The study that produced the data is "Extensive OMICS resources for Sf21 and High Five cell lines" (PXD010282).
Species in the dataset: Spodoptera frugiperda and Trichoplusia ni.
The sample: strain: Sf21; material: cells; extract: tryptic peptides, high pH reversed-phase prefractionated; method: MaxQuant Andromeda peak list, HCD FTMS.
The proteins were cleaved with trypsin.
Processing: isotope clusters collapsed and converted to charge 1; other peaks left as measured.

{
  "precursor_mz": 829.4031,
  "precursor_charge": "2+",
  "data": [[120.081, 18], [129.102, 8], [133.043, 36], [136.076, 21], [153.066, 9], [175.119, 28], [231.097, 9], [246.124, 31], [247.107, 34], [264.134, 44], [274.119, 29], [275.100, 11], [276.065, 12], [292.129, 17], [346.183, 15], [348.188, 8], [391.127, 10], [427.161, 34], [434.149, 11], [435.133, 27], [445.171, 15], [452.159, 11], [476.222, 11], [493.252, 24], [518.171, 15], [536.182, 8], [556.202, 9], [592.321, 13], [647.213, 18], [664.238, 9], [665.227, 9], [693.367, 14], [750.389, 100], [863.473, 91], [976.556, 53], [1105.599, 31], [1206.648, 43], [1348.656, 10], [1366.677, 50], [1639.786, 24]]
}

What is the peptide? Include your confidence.
QYC[Carbamidomethyl]TEILGTVFGNR
Reliability: very strong, 99%

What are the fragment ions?
* 175.119 = y1
* 346.183 = y3
* 493.252 = y4
* 592.321 = y5
* 693.367 = y6
* 750.389 = y7
* 863.473 = y8
* 976.556 = y9
* 1105.599 = y10
* 1206.648 = y11
* 1366.677 = y12
* 292.129 = b2
* 452.159 = b3
* 476.222 = y4-NH3
* 1348.656 = y12-H2O
* 274.119 = b2-H2O
* 275.100 = b2-NH3
* 434.149 = b3-H2O
* 435.133 = b3-NH3
* 536.182 = b4-NH3
* 664.238 = b5-H2O
* 665.227 = b5-NH3
* 264.134 = a2
* 231.097 = internal TE
* 348.188 = internal TVF
* 391.127 = internal C[Carbamidomethyl]TE
* 120.081 = F immonium
* 133.043 = C(cam) immonium
* 136.076 = Y immonium

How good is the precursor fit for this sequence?
-0.8 ppm, based on a calculated m/z of 829.4038.

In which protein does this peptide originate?
Heat shock protein HSP70-binding protein 1 (A0A5Q0TZJ3, Spodoptera frugiperda), residues 366 to 379 (other genes whose proteins hold it: 2).